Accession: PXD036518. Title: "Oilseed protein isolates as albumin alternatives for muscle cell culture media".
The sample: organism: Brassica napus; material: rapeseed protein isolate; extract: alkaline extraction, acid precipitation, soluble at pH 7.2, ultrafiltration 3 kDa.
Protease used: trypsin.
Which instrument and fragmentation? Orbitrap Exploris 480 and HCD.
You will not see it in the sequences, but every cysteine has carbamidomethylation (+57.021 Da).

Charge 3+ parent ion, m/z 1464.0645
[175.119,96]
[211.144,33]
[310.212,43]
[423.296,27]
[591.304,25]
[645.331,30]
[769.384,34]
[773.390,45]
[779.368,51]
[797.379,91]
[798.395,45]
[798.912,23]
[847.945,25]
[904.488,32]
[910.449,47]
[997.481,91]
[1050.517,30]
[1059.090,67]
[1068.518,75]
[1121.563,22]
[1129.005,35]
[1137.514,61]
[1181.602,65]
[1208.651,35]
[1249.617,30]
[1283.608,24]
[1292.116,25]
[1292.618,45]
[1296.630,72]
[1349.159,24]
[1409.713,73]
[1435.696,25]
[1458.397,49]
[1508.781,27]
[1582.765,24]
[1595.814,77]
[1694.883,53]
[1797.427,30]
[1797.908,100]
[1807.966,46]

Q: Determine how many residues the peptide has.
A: Residues: 40.

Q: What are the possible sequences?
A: TGDTIATHPGVAQWFYNDGNQPLVIVSVLDLASHQNQLDR - firm

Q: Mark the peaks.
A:
175.119: y1
211.144: int PL
310.212: int PLV
423.296: int PLVI
591.304: y10(2+)
645.331: y5
769.384: a8
773.390: y6
779.368: b8-H2O
797.379: b8
847.945: y15(2+)
904.488: y16(2+)
910.449: y7
997.481: y8
1050.517: b11
1059.090: y19(2+)
1068.518: y9
1121.563: b12
1129.005: b21-NH3(2+)
1137.514: b21(2+)
1181.602: y10
1208.651: y22(2+)
1249.617: b13
1283.608: b24-NH3(2+)
1292.116: b24(2+)
1292.618: b24(2+) M+1
1296.630: y11
1409.713: y12
1435.696: b14
1458.397: precursor-NH3(3+)
1508.781: y13
1582.765: b15
1595.814: y14
1694.883: y15
1807.966: y16

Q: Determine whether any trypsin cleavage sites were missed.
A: Missed cleavages: none.

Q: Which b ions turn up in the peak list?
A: b8, b11, b12, b13, b14, b15, b21 and b24.